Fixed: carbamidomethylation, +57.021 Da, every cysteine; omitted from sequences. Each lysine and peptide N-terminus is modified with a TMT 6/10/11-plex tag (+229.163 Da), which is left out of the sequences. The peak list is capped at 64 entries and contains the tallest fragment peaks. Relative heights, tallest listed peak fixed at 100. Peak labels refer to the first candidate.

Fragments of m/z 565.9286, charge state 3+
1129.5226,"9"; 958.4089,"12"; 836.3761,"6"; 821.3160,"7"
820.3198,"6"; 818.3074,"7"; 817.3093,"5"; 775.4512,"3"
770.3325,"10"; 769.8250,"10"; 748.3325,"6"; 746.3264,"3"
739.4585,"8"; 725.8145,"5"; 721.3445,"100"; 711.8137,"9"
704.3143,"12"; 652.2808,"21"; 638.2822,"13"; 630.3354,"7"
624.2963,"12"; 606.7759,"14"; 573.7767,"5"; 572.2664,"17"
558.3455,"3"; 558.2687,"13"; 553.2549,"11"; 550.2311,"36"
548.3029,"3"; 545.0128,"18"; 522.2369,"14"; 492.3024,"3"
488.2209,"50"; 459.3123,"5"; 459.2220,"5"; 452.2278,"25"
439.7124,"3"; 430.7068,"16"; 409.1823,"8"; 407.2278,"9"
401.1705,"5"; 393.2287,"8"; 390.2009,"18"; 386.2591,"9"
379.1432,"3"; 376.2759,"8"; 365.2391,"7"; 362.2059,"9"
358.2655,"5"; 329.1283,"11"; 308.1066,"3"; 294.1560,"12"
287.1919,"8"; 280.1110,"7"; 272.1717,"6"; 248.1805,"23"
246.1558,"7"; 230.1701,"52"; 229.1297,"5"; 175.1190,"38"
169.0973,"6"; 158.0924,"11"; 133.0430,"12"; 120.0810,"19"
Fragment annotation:
175.1190  y1
246.1558  y2
393.2287  y3
553.2549  y4
624.2963  y5
721.3445  y6
836.3761  y7
573.7767  y10^2+
390.2009  b1
550.2311  b2
430.7068  b5^2+
488.2209  b6^2+
572.2664  b8^2+
652.2808  b9^2+
725.8145  b10^2+
158.0924  y1-NH3
229.1297  y2-NH3
1129.5226  y10-NH3
958.4089  b6-NH3
362.2059  a1
522.2369  a2
169.0973  int(PA)
280.1110  int(CF-CO)
308.1066  int(CF)
329.1283  int(PAC)
379.1432  int(ACF)
120.0810  immonium F
133.0430  immonium C(cam)
230.1701  whole tag
Suggested sequence: CCPGRDPACFAR
Estimated probability: 0.99
Precursor error: -0.2 ppm; Explained intensity: 64%; Measured neutral mass: 1694.764 Da

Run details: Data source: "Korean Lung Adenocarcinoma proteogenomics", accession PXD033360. The sample was obtained from Homo sapiens. The sample: material: lung tissue; clinical group: never-smoker lung adenocarcinoma without EGFR or ALK alteration; extract: tryptic peptides, high-pH reversed-phase fraction, global proteome; fraction: 4. The enzyme used for digestion was trypsin. Spectra from Q Exactive, fragmentation method HCD.